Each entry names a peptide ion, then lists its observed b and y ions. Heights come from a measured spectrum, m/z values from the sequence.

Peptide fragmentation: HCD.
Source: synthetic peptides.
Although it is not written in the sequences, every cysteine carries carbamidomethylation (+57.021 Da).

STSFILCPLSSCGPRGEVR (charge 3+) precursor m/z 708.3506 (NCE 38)
(175.12 0.76) (y_1)
(189.09 0.17) (b_2)
(274.19 0.60) (y_2)
(423.19 0.12) (b_4)
(552.76 0.19) (y_10²⁺)
(609.31 0.16) (y_11²⁺)
(657.83 1.00) (y_12²⁺)
(737.85 0.91) (y_13²⁺)
(794.39 0.88) (y_14²⁺)
(832.40 0.11) (b_15²⁺)
(850.93 0.45) (y_15²⁺)
(924.47 0.09) (y_16²⁺)
(1104.52 0.11) (y_10)

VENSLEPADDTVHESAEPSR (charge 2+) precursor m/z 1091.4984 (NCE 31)
(229.12 0.13) (b_2)
(343.16 0.07) (b_3)
(359.20 0.28) (y_3)
(430.19 0.11) (b_4)
(543.28 0.08) (b_5)
(559.28 0.05) (y_5)
(646.32 0.15) (y_6)
(672.32 0.07) (b_6)
(755.84 0.42) (y_14²⁺)
(775.36 0.15) (y_7)
(912.42 0.20) (y_8)
(1011.49 0.05) (y_9)
(1112.53 0.14) (y_10)
(1227.56 0.11) (y_11)
(1342.59 0.11) (y_12)
(1413.62 0.07) (y_13)
(1510.68 1.00) (y_14)
(1639.72 0.19) (y_15)

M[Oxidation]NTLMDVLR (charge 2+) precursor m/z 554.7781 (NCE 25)
(175.12 0.16) (y_1)
(262.09 0.73) (b_2)
(288.20 0.19) (y_2)
(363.13 0.34) (b_3)
(387.27 0.15) (y_3)
(476.22 0.12) (b_4)
(502.30 0.43) (y_4)
(633.34 1.00) (y_5)
(746.42 0.83) (y_6)
(847.47 0.71) (y_7)
(961.51 0.16) (y_8)

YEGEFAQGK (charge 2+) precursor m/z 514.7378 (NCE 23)
(147.11 0.01) (y_1)
(204.13 0.05) (y_2)
(293.11 0.53) (b_2)
(332.19 0.02) (y_3)
(350.13 0.04) (b_3)
(368.68 0.01) (y_7²⁺)
(403.23 0.06) (y_4)
(433.21 0.01) (y_8²⁺)
(479.18 0.04) (b_4)
(550.30 0.14) (y_5)
(626.25 0.01) (b_5)
(679.34 0.03) (y_6)
(697.28 0.01) (b_6)
(736.36 1.00) (y_7)
(825.34 0.02) (b_7)
(865.41 0.16) (y_8)
(882.36 0.01) (b_8)

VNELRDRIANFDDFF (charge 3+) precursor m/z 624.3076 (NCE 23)
(166.09 0.46) (y_1)
(214.12 0.01) (b_2)
(313.15 0.06) (y_2)
(343.16 0.01) (b_3)
(428.18 0.01) (y_3)
(442.24 0.01) (b_7²⁺)
(534.30 0.01) (b_9²⁺)
(591.32 0.02) (b_10²⁺)
(664.86 0.02) (b_11²⁺)
(690.28 0.01) (y_5)
(722.37 0.06) (b_12²⁺)
(727.37 0.01) (b_6)
(779.88 0.67) (b_13²⁺)
(829.40 0.01) (y_13²⁺)
(853.42 1.00) (b_14²⁺)
(886.42 0.01) (y_14²⁺)

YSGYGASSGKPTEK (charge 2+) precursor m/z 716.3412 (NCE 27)
(147.11 0.13) (y_1)
(251.10 0.23) (b_2)
(276.16 0.08) (y_2)
(308.12 0.25) (b_3)
(452.74 0.09) (y_9²⁺)
(471.19 0.11) (b_4)
(474.26 0.71) (y_4)
(481.25 0.15) (y_10²⁺)
(562.78 0.25) (y_11²⁺)
(591.29 1.00) (y_12²⁺)
(599.25 0.10) (b_6)
(634.81 0.57) (y_13²⁺)
(659.37 0.20) (y_6)
(686.28 0.09) (b_7)
(746.40 0.23) (y_7)
(833.44 0.67) (y_8)
(904.47 0.25) (y_9)
(958.43 0.22) (b_10)
(961.49 0.95) (y_10)
(1124.56 0.11) (y_11)
(1181.58 0.28) (y_12)
(1268.61 0.10) (y_13)

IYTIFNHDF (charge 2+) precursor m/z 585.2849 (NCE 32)
(166.09 0.10) (y_1)
(277.15 0.52) (b_2)
(378.20 0.21) (b_3)
(418.17 0.74) (y_3)
(532.22 0.36) (y_4)
(679.28 0.71) (y_5)
(792.37 0.37) (y_6)
(893.42 1.00) (y_7)
(1056.48 0.26) (y_8)

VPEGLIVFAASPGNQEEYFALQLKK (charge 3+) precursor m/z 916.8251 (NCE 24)
(147.11 0.05) (y_1)
(197.13 0.10) (b_2)
(275.21 0.07) (y_2)
(326.17 0.08) (b_3)
(383.19 0.05) (b_4)
(388.29 0.06) (y_3)
(496.28 0.24) (b_5)
(505.81 0.04) (y_8²⁺)
(516.35 0.07) (y_4)
(570.33 0.04) (y_9²⁺)
(609.36 0.44) (b_6)
(629.43 0.07) (y_5)
(634.85 0.03) (y_10²⁺)
(698.88 0.03) (y_11²⁺)
(700.47 0.09) (y_6)
(708.43 0.24) (b_7)
(755.90 0.06) (y_12²⁺)
(832.94 1.00) (y_14²⁺)
(847.54 0.11) (y_7)
(855.50 0.13) (b_8)
(876.45 0.38) (y_15²⁺)
(911.97 0.19) (y_16²⁺)
(926.53 0.11) (b_9)
(947.49 0.24) (y_17²⁺)
(997.57 0.16) (b_10)
(1010.60 0.10) (y_8)
(1021.02 0.48) (y_18²⁺)
(1070.56 0.41) (y_19²⁺)
(1084.60 0.12) (b_11)
(1127.10 0.24) (y_20²⁺)
(1139.65 0.15) (y_9)
(1183.64 0.04) (y_21²⁺)
(1212.15 0.08) (y_22²⁺)
(1238.68 0.03) (b_13)
(1268.69 0.10) (y_10)
(1276.67 0.07) (y_23²⁺)
(1325.20 0.03) (y_24²⁺)
(1396.75 0.03) (y_11)
(1567.81 0.02) (y_13)
(1664.86 0.10) (y_14)

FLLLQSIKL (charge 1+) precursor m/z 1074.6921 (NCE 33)
(260.20 0.32) (y_2)
(261.16 0.96) (b_2)
(373.28 0.05) (y_3)
(374.24 1.00) (b_3)
(460.31 0.21) (y_4)
(487.33 0.19) (b_4)
(588.37 0.13) (y_5)
(615.39 0.07) (b_5)
(701.46 0.16) (y_6)
(702.42 0.11) (b_6)
(814.54 0.06) (y_7)

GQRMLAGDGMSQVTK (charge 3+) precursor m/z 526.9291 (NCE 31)
(147.11 0.26) (y_1)
(171.60 0.02) (b_3²⁺)
(186.09 0.03) (b_2)
(248.16 0.29) (y_2)
(329.18 0.05) (b_6²⁺)
(342.19 0.11) (b_3)
(347.18 0.03) (y_6²⁺)
(347.23 0.15) (y_3)
(357.69 0.02) (b_7²⁺)
(415.20 0.03) (b_8²⁺)
(443.71 0.02) (b_9²⁺)
(473.23 0.18) (b_4)
(475.29 0.10) (y_4)
(509.23 0.02) (b_10²⁺)
(562.32 1.00) (y_5)
(586.31 0.42) (b_5)
(657.35 0.34) (b_6)
(693.36 0.22) (y_6)
(697.35 0.07) (y_13²⁺)
(714.37 0.22) (b_7)
(750.38 0.45) (y_7)
(829.40 0.20) (b_8)
(865.41 0.19) (y_8)
(886.42 0.30) (b_9)
(922.43 0.35) (y_9)
(993.47 0.10) (y_10)

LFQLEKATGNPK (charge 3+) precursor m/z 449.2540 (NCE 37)
(147.11 0.19) (y_1)
(244.17 1.00) (y_2)
(261.16 0.09) (b_2)
(358.21 0.24) (y_3)
(389.22 0.15) (b_3)
(415.23 0.19) (y_4)
(422.73 0.02) (y_8²⁺)
(479.27 0.07) (y_9²⁺)
(516.28 0.40) (y_5)
(543.30 0.07) (y_10²⁺)
(587.31 0.72) (y_6)
(616.84 0.08) (y_11²⁺)
(715.41 0.37) (y_7)
(844.45 0.33) (y_8)
(957.54 0.31) (y_9)

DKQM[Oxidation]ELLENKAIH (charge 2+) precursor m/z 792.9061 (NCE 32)
(156.08 1.00) (y_1)
(244.13 0.11) (b_2)
(269.16 0.21) (y_2)
(340.20 0.10) (y_3)
(372.19 0.14) (b_3)
(468.29 0.04) (y_4)
(519.22 0.03) (b_4)
(582.34 0.10) (y_5)
(648.27 0.03) (b_5)
(658.83 0.07) (b_11²⁺)
(671.35 0.03) (y_11²⁺)
(711.38 0.10) (y_6)
(715.37 0.03) (b_12²⁺)
(735.39 0.04) (y_12²⁺)
(824.46 0.10) (y_7)
(874.43 0.04) (b_7)
(937.55 0.06) (y_8)
(1003.48 0.03) (b_8)
(1066.59 0.05) (y_9)
(1117.52 0.01) (b_9)
(1213.62 0.03) (y_10)
(1245.61 0.02) (b_10)
(1316.65 0.02) (b_11)
(1429.74 0.03) (b_12)